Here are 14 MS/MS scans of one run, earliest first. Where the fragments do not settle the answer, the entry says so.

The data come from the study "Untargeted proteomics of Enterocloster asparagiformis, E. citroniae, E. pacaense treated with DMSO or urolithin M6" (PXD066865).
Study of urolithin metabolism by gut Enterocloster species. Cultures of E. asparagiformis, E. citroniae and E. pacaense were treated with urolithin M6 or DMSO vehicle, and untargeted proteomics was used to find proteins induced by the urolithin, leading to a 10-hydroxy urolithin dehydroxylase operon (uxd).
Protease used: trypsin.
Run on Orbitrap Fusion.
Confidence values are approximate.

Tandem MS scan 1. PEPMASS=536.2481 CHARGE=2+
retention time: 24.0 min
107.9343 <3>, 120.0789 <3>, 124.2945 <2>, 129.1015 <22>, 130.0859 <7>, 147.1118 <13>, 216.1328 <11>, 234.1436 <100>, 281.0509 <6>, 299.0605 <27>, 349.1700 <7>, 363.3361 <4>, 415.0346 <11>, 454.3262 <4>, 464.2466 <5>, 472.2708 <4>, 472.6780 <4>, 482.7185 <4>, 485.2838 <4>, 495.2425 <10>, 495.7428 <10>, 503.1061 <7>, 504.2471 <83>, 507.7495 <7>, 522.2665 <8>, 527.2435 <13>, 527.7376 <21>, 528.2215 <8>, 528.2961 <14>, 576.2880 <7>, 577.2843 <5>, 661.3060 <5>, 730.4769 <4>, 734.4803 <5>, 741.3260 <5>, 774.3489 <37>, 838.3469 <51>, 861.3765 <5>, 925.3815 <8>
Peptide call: unidentified

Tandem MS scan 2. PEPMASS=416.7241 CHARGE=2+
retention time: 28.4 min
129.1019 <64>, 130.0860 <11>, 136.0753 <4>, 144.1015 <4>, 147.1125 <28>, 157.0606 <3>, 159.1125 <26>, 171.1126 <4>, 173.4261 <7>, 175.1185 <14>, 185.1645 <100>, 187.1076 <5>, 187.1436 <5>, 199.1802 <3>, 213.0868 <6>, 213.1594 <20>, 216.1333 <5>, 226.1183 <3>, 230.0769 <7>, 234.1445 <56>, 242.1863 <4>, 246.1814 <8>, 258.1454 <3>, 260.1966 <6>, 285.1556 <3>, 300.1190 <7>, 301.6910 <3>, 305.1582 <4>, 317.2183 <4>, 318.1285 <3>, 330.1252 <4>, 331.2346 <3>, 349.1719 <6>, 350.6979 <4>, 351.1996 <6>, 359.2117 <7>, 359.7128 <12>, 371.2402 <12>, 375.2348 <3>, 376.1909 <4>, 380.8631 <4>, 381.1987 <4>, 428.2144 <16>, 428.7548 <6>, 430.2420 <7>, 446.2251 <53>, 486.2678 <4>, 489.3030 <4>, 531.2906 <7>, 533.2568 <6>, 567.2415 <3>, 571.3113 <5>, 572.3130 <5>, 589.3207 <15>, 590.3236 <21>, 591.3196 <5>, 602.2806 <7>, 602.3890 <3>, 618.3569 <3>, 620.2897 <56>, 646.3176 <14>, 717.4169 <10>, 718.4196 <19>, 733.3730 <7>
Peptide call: KDEEALK - 30% / DLSGEALK - 25% / something else - 45%
Fragment assignments, taking the likeliest candidate: y_1-18 (129.1019), y_1 (147.1125), y_5 (589.3207), y_1-17 (130.0860), y_2 (260.1966), y_5-18 (571.3113), a_2 (216.1333), y_2-18 (242.1863), y_3 (331.2346), b_2-18 (226.1183)

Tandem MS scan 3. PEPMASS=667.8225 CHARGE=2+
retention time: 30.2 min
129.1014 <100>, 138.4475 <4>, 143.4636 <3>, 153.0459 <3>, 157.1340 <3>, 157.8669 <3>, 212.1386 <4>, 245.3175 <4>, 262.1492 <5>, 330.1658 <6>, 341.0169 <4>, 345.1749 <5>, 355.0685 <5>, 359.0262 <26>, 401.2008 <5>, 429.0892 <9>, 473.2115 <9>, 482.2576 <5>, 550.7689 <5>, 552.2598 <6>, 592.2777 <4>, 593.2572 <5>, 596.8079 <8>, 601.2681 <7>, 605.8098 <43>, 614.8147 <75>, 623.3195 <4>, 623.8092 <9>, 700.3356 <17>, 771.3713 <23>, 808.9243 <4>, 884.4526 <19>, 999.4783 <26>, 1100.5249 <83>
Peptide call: no confident match

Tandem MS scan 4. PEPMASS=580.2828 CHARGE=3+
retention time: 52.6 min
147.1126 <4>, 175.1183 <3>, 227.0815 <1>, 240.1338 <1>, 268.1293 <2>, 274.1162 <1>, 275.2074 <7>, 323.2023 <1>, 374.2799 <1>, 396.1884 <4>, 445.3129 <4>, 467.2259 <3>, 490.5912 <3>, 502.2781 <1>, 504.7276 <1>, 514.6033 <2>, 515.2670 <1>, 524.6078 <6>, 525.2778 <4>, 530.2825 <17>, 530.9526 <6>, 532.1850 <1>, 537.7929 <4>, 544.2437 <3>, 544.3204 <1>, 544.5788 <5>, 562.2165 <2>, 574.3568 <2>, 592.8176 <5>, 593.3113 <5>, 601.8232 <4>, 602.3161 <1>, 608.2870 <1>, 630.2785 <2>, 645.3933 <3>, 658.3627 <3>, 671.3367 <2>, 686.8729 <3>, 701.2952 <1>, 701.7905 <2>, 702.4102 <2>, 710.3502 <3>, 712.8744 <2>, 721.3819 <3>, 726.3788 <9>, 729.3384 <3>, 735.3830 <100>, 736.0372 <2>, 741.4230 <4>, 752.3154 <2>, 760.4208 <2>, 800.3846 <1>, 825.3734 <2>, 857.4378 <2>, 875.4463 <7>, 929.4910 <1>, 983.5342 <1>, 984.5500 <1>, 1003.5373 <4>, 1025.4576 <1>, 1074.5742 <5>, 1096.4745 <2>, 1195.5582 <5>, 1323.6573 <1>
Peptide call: not identified

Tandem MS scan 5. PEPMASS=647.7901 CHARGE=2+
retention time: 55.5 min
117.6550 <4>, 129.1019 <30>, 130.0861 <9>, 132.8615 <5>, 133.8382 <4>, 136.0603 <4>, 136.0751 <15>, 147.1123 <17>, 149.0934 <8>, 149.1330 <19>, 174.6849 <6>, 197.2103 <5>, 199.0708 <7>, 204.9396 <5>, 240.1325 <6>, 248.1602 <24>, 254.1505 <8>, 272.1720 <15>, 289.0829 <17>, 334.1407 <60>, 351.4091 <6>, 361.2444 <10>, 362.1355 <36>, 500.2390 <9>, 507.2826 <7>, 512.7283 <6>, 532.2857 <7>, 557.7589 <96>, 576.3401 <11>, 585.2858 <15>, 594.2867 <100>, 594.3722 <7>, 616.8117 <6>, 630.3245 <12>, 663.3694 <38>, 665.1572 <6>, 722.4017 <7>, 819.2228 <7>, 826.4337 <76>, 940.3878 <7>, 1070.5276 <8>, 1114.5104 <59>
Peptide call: no confident match

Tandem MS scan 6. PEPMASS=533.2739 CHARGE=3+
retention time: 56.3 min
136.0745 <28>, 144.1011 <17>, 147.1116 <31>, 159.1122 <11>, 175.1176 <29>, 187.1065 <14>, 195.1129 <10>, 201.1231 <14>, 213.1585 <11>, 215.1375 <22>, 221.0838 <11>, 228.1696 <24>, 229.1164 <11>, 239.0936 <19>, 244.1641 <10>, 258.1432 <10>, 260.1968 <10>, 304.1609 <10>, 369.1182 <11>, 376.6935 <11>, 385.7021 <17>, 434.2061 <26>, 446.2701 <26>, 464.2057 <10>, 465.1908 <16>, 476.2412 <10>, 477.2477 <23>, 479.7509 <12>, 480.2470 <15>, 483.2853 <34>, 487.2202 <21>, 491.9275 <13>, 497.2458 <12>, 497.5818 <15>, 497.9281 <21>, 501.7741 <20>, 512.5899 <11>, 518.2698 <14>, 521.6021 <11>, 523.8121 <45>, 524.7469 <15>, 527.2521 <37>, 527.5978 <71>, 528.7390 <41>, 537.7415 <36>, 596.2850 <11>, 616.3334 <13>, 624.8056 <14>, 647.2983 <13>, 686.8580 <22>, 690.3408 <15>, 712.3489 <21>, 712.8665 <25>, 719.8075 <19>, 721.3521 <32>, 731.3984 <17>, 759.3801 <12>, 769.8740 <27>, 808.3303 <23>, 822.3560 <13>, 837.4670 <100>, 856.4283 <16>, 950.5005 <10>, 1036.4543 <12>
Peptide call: RFYERDGEVLGTR - 75% / something else - 25%
Fragment assignments: prec-17^3 (527.5978), y_12^2 (721.3521), y_1 (175.1176), immonium Y (136.0745), b_6^2 (434.2061), y_4 (446.2701), b_12^2 (712.3489), y_7 (731.3984), b_10-17^2 (624.8056), b_4 (596.2850), b_5^2 (376.6935)

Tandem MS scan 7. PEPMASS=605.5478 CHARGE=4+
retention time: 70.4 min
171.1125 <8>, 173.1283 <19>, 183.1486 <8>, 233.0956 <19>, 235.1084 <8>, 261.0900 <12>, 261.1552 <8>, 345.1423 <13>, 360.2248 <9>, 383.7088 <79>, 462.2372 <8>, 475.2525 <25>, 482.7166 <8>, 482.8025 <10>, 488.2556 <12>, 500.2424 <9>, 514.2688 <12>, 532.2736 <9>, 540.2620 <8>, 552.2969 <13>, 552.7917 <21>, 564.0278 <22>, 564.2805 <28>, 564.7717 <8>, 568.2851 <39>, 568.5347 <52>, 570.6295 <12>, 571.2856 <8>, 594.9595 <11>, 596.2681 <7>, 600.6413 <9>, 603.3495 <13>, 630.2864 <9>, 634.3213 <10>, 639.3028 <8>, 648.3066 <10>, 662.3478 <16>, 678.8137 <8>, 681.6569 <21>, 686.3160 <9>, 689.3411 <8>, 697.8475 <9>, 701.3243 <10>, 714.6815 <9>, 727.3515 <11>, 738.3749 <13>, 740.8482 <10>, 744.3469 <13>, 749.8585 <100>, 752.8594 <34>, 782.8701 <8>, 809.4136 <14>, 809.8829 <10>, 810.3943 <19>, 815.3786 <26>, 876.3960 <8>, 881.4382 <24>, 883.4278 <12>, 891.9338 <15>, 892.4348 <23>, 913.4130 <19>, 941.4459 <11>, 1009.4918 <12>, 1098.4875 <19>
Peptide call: no confident match

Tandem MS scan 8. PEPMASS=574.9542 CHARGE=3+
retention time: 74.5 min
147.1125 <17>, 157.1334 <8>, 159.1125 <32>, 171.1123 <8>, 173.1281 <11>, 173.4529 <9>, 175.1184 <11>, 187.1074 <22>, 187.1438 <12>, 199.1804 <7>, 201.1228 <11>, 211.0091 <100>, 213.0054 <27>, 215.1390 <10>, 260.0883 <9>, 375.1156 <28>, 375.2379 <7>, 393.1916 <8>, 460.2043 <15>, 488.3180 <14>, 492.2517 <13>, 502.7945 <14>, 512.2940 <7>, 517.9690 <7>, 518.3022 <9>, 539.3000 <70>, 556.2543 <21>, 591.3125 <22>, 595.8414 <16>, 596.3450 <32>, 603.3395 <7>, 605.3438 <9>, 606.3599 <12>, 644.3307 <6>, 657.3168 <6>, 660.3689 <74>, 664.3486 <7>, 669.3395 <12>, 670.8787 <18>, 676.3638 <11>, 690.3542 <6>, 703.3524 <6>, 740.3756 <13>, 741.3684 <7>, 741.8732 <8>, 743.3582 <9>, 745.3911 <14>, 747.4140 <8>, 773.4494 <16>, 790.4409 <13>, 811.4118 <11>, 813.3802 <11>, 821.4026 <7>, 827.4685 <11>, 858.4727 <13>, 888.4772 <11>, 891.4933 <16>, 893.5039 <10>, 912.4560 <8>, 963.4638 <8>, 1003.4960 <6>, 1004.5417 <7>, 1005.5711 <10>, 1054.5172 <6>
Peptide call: GTADDKGPAVAALYAM[Oxidation]R - 90%
Mass error: +0.1 ppm; Order taken from the database: G1-A9, A15-M16
Fragment assignments: y_4 (556.2543), y_6 (740.3756), y_5 (669.3395), b_9 (813.3802), y_7 (811.4118), y_1 (175.1184), y_5-64 (605.3438), y_3 (393.1916), y_7-64 (747.4140), b_14-17^2 (657.3168), b_12 (1054.5172)
Likely also present: SGDDIGDITVR (2+), giving b_3 (260.0883), b_4 (375.1156), y_3 (375.2379), y_4 (488.3180), y_6 (660.3689), y_7 (773.4494), y_8 (888.4772)

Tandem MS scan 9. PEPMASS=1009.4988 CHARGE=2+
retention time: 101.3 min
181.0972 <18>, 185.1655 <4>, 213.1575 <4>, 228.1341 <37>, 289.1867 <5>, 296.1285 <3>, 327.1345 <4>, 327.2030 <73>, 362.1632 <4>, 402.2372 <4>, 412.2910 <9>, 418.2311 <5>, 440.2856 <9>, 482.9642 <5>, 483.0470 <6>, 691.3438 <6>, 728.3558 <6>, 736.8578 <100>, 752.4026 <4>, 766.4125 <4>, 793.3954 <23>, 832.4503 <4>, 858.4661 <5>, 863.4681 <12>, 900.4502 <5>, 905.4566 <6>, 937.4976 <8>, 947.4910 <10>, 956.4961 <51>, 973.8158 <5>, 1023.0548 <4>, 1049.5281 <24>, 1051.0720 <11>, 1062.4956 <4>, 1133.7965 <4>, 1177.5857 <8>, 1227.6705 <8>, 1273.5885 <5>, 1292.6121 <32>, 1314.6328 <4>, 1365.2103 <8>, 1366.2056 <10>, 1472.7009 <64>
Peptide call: unidentified

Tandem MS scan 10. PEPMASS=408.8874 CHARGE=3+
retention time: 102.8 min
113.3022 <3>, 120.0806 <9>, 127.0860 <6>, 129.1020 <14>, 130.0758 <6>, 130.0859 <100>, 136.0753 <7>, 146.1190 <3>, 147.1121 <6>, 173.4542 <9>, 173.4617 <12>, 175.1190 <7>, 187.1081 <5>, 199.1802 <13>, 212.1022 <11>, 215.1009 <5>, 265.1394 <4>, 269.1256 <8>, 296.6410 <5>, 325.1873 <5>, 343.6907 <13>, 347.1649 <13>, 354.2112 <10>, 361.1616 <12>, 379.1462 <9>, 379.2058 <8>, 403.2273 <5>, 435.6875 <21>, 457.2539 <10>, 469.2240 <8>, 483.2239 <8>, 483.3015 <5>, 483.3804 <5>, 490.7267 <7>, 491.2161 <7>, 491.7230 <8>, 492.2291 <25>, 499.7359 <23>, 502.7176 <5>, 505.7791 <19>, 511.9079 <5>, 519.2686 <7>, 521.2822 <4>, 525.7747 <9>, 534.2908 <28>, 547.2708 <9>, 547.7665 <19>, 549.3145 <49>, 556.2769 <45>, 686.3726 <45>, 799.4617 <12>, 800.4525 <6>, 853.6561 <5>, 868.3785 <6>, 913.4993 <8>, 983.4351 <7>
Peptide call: no peptide assigned

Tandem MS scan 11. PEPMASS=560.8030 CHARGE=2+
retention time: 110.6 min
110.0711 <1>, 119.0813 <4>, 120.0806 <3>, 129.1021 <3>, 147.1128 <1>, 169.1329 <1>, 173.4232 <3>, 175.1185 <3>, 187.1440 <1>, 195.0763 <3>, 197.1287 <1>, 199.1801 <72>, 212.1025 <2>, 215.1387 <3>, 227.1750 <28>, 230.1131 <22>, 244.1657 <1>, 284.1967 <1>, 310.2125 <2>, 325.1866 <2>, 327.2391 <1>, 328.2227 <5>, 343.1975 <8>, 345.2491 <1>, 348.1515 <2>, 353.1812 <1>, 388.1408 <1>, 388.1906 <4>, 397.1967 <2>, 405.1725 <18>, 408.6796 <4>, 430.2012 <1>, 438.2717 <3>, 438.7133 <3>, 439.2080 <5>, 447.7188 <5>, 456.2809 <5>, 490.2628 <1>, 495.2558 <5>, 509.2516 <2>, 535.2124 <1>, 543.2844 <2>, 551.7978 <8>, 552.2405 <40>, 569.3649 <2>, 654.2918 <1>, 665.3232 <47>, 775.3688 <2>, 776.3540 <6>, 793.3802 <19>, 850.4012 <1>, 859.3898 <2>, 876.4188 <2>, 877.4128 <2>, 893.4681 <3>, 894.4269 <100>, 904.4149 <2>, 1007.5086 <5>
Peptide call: ASALLLDDFR - 70% / something else - 30%
Fragment assignments: y_5 (665.3232), y_4 (552.2405), b_3 (230.1131), prec-18^2 (551.7978), b_4 (343.1975), b_5 (456.2809), immonium F (120.0806), y_1 (175.1185), b_5-18 (438.2717), b_4-18 (325.1866), b_3-18 (212.1025), b_6 (569.3649), y_4-17 (535.2124)

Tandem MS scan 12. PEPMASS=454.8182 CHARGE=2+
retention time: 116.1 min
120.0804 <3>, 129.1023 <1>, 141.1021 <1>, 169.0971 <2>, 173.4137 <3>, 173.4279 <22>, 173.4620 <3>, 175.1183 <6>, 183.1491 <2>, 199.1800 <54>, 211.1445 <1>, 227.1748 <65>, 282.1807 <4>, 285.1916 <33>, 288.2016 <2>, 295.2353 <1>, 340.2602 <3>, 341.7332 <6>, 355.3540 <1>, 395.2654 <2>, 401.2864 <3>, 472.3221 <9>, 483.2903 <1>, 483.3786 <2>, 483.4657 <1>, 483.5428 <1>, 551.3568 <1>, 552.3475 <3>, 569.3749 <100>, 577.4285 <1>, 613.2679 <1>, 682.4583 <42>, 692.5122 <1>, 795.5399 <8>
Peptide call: ILLPAILR - 99%
Mass error: -0.0 ppm; Order taken from the database: none
Fragment assignments: y_5 (569.3749), b_2 (227.1748), a_2 (199.1800), y_6 (682.4583), y_5^2 (285.1916), y_4 (472.3221), y_7 (795.5399), y_6^2 (341.7332), y_1 (175.1183), LPA internal (282.1807), b_3 (340.2602), y_5-17 (552.3475), y_3 (401.2864), PA internal (169.0971), y_2 (288.2016), LP-28 internal (183.1491), LLPA internal (395.2654), PA-28 internal (141.1021), LP internal (211.1445)

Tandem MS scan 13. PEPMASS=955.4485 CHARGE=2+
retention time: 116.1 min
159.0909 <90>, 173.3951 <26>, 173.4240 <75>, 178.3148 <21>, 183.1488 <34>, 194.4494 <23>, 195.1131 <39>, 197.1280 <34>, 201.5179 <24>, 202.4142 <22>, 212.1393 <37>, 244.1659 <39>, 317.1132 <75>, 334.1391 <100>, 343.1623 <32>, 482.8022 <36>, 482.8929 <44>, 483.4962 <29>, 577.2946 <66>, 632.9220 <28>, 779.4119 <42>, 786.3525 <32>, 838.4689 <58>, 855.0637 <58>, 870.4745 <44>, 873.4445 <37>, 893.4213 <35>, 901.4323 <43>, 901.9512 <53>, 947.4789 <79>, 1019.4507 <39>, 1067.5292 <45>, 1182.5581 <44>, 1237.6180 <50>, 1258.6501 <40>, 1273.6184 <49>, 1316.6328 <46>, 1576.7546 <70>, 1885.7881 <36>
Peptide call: VC[+58.0055]YDLSPKPTATIEWE - 30% / VC[+58.0055]YDISPKPTATIEWE - 30% / something else - 40%
Fragment assignments, taking the likeliest candidate: y_2 (334.1391), immonium W (159.0909), b_14 (1576.7546), y_10-18^2 (577.2946), b_12-18 (1316.6328), y_11 (1258.6501)

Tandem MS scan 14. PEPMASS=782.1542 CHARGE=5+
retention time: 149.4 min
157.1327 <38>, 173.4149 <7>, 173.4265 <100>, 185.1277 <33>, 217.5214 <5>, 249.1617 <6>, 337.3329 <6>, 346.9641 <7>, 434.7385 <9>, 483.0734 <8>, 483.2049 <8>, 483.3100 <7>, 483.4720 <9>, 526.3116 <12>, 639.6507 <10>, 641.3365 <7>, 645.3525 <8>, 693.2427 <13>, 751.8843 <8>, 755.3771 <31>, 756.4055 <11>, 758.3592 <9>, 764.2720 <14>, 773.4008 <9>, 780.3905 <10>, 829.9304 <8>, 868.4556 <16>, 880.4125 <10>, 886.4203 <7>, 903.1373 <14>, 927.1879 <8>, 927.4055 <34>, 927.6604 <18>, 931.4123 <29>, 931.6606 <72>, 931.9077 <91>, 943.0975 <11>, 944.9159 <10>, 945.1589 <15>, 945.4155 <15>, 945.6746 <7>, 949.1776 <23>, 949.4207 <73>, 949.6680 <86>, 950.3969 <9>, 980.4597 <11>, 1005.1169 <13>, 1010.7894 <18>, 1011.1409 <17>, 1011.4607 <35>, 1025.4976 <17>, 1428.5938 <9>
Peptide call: unassigned